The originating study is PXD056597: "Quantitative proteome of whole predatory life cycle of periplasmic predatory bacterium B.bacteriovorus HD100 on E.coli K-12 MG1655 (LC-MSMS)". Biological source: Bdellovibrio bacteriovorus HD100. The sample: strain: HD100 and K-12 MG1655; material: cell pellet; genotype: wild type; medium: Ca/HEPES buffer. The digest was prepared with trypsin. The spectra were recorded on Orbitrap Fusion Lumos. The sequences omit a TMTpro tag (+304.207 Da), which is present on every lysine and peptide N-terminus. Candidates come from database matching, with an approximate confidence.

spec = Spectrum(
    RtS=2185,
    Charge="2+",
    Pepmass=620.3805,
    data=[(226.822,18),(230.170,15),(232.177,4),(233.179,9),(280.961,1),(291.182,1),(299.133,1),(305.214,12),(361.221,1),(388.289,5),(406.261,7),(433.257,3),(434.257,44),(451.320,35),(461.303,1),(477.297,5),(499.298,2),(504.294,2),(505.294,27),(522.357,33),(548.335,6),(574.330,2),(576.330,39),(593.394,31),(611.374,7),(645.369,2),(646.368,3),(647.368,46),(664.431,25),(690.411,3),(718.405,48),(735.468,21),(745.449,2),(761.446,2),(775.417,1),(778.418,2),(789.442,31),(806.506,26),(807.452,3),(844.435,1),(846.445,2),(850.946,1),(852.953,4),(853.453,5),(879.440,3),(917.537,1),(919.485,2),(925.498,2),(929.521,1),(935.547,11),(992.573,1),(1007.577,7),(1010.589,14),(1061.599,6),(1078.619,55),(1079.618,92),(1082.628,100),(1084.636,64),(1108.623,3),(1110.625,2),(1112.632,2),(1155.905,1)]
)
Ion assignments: 305.214 is intact tag | 406.261 is a1 | 434.257 is b1 | 451.320 is y1 | 477.297 is a2 | 505.294 is b2 | 522.357 is y2 | 548.335 is a3 | 576.330 is b3 | 593.394 is y3 | 611.374 is parent-H2O++ | 647.368 is b4 | 664.431 is y4 | 690.411 is a5 | 718.405 is b5 | 735.468 is y5 | 761.446 is a6 | 789.442 is b6 | 806.506 is y6
Putative IDs:
- EAAAAAK	99%
PTMs: only the fixed ones
Formula: C42[13C]14H96N10[15N]4O16
Precursor error: -1.2 ppm
Cleavages seen: 6 of 6
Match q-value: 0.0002